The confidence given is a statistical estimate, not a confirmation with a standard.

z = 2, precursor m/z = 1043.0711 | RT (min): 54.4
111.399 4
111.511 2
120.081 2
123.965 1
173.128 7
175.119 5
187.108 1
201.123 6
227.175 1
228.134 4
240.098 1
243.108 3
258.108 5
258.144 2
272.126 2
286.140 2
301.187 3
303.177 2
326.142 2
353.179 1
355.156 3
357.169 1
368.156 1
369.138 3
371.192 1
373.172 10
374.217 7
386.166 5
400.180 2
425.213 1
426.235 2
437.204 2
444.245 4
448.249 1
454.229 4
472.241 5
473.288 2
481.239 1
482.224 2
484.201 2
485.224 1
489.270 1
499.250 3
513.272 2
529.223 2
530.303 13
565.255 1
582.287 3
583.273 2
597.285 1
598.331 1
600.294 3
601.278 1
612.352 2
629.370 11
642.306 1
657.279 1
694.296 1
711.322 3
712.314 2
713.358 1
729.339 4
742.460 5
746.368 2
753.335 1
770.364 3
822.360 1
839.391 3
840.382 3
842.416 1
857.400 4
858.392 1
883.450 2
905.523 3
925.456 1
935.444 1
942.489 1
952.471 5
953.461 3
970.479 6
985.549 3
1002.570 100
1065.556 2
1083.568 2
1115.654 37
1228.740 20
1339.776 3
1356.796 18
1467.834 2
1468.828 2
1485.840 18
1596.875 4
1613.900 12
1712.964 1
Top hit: SLGDVQEQLLPYIVGVAQR 0.99
Chemical formula: C93H153N25O29 | Mass error: +0.5 ppm | Share of listed intensity explained: 86% | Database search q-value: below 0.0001 | Source protein: Collagen alpha-3(VI) chain (COL6A3, E1BB91) | Location: 406-424 | Observed mass: 2084.128 Da | Residues the ladder does not order: S1-L2
Peak identities: {"a2": 173.128, "y1": 175.119, "b2": 201.123, "internal LL": 227.175, "internal VQ": 228.134, "internal QE-18": 240.098, "internal QE": 258.108, "b3": 258.144, "internal GDV": 272.126, "internal LGD": 286.140, "y2": 303.177, "internal EQL-18": 353.179, "b4-18": 355.156, "internal QEQ-18": 368.156, "internal EQL": 371.192, "b4": 373.172, "y3": 374.217, "internal QEQ": 386.166, "internal GDVQ": 400.180, "a5": 444.245, "b5-18": 454.229, "b5": 472.241, "y4": 473.288, "internal QEQL": 499.250, "y5-17": 513.272, "y5": 530.303, "b6-18": 582.287, "b6-17": 583.273, "b6": 600.294, "y6-17": 612.352, "y6": 629.370, "b7-18": 711.322, "b7-17": 712.314, "b7": 729.339, "y7": 742.460, "b8-18": 839.391, "b8-17": 840.382, "b8": 857.400, "y8": 905.523, "a9": 942.489, "b9-18": 952.471, "b9-17": 953.461, "b9": 970.479, "y9-17": 985.549, "y9": 1002.570, "b10-18": 1065.556, "b10": 1083.568, "y10": 1115.654, "y11": 1228.740, "y12-17": 1339.776, "y12": 1356.796, "y13-18": 1467.834, "y13-17": 1468.828, "y13": 1485.840, "y14-17": 1596.875, "y14": 1613.900, "y15": 1712.964}

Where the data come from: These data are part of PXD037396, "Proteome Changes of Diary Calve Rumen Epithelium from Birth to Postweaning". Taxonomy: Bos taurus. Sample conditions: strain: Holstein; material: rumen epithelium. Enzyme: trypsin. Setup: Q Exactive HF, HCD.